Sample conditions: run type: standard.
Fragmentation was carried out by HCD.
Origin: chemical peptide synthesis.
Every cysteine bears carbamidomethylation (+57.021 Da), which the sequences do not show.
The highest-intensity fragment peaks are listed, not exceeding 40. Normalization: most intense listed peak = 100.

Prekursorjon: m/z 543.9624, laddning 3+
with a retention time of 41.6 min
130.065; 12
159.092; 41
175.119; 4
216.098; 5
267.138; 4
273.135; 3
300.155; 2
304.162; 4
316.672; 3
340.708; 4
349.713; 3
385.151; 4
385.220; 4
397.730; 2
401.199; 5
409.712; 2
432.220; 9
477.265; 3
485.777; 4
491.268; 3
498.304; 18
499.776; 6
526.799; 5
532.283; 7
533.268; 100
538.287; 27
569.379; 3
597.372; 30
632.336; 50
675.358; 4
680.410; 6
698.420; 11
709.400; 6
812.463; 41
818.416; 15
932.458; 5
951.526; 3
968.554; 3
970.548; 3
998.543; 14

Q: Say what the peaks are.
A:
  175.119 y1 +R
  304.162 y2 +E
  432.220 y3 +Q
  533.268 y4 +T
  267.138 y4^2+
  632.336 y5 +V
  316.672 y5^2+
  818.416 y6 +W
  409.712 y6^2+
  932.458 y7 +N
  385.220 b3 +RLD
  498.304 b4 +L
  597.372 b5 +V
  698.420 b6 +T
  349.713 b6^2+
  812.463 b7 +N
  998.543 b8 +W
  499.776 b8^2+
  401.199 y6-NH3^2+
  680.410 b6-H2O
  340.708 b6-H2O^2+
  397.730 b7-H2O^2+
  569.379 a5
  970.548 a8
  538.287 p-NH3^3+
  216.098 int(TN)
  159.092 W immonium

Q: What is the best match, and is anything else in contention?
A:
1) RLDLVTNWVTQER: confident, 99%

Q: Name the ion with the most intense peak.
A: The signal at m/z 533.268 is annotated y4: the last 4 residues (TQER), charge 1+.

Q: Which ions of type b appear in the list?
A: b3, b4, b5, b6, b7 and b8.